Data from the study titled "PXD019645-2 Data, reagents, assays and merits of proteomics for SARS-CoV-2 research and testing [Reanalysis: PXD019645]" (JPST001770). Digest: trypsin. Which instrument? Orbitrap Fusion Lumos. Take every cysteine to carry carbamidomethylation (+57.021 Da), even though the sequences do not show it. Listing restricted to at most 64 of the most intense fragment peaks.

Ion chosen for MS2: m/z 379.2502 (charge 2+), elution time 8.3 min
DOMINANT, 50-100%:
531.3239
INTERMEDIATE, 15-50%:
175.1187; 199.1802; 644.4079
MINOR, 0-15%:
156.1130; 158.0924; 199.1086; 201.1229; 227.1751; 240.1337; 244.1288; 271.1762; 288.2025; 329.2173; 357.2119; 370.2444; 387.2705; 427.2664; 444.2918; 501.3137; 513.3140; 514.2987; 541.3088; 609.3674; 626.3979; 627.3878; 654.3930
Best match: ILSGVIR (99%)
Modified residues: none; Cleavages seen: 6 of 6; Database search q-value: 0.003; Measured neutral mass: 756.486 Da
Ion assignments: 175.12 (y(1)) | 288.20 (y(2)) | 387.27 (y(3)) | 444.29 (y(4)) | 531.32 (y(5)) | 644.41 (y(6)) | 227.18 (b(2)) | 158.09 (y(1)-NH3) | 271.18 (y(2)-NH3) | 427.27 (y(4)-NH3) | 513.31 (y(5)-H2O) | 514.30 (y(5)-NH3) | 626.40 (y(6)-H2O) | 627.39 (y(6)-NH3) | 199.18 (a(2)) | 370.24 (precursor-H2O++) | 201.12 (internal LS) | 244.13 (internal SGV) | 357.21 (internal LSGV)